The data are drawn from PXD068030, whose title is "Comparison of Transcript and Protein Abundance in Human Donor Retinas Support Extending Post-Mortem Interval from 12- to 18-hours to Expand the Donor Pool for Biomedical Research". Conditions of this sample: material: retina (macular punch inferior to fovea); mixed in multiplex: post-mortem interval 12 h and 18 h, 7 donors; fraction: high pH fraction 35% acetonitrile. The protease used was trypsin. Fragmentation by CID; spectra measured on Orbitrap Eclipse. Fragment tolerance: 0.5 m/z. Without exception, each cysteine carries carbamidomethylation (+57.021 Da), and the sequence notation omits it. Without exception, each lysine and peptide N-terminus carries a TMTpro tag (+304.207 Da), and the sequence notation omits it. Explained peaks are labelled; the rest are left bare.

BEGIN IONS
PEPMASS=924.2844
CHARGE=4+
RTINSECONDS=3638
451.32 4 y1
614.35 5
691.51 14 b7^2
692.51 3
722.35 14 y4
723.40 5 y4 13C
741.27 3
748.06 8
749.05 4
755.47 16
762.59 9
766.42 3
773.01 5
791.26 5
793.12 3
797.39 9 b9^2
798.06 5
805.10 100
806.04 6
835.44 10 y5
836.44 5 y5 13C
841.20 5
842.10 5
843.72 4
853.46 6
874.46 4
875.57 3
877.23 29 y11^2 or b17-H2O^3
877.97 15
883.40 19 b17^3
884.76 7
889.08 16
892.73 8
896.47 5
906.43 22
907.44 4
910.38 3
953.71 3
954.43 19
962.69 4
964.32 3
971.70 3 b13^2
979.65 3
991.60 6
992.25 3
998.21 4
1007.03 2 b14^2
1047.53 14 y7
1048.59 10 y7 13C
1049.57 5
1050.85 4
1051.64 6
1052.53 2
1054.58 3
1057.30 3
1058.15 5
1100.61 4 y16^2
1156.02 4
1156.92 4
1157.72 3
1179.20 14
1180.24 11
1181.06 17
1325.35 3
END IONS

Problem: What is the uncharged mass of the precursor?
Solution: 3693.108 Da, obtained as 4 × (m/z − 1.00728).

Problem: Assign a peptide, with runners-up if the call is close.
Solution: MVKPTTDLVSSSSATTKPDIPSSK (confidence 0.99)

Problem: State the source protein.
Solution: Protein piccolo (PCLO, Q9Y6V0), residues 759 to 782.

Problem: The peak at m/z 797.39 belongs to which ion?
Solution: At m/z 797.39 the ion is b9^2, which denotes the first 9 residues (MVKPTTDLV), charge 2+.